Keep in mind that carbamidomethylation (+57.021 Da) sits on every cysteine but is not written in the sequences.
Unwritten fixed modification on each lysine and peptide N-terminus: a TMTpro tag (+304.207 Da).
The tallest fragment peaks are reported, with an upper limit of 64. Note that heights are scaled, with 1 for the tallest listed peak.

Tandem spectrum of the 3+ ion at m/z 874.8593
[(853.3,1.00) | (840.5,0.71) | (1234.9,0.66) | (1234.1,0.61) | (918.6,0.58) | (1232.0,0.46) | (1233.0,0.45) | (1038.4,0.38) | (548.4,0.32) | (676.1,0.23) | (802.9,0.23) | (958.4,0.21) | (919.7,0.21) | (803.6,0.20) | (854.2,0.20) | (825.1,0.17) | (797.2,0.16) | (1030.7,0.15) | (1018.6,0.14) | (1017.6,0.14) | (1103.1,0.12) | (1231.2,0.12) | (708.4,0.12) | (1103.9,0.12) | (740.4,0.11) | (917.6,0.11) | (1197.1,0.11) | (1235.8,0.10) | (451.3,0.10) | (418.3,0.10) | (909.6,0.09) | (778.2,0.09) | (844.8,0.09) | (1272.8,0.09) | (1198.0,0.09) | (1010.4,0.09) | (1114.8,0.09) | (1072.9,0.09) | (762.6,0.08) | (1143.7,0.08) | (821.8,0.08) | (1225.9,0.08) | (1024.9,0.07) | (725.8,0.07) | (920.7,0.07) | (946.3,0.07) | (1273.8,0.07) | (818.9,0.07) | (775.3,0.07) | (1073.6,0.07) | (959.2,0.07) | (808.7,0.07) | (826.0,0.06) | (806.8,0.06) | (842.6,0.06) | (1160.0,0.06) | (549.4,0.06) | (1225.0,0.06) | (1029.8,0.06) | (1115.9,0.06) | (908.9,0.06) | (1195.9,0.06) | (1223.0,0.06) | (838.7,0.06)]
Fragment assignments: b1 418.3, y1 451.3, y2 548.4, y2 13C 549.4, y6(2+) 676.1, y3 708.4, y7(2+) 740.4, y8(2+) 797.2, y4-H2O 803.6, b9(2+) 853.3, b5 917.6, y5 918.6, y5 13C 919.7, y11(2+) 946.3, b11(2+) 958.4, y12(2+) 1010.4, b6 1030.7, b12(2+) 1038.4, y13(2+) 1103.1, b7 1143.7, b8 1272.8, b8 13C 1273.8
Likeliest peptide: LWQNALLEKPLCPK
ID confidence: 99%
Theoretical neutral mass: 2621.5549 Da; Precursor error: +0.5 ppm; Backbone bonds with an ion: 11 of 13; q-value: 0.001; Source protein: Protein Aster-B (GRAMD1B, Q3KR37); Precursor neutral mass: 2621.556 Da

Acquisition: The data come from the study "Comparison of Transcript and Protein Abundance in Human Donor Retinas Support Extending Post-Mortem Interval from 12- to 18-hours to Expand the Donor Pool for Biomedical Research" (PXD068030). Sample: Homo sapiens. Conditions of this sample: material: retina (macular punch inferior to fovea); mixed in multiplex: post-mortem interval 12 h and 18 h, 7 donors; fraction: high pH fraction 40% acetonitrile. Digestion enzyme: trypsin. The instrument in this experiment was Orbitrap Eclipse; ions were fragmented by CID. Fragments were measured at unit resolution, so match them within 0.5 m/z.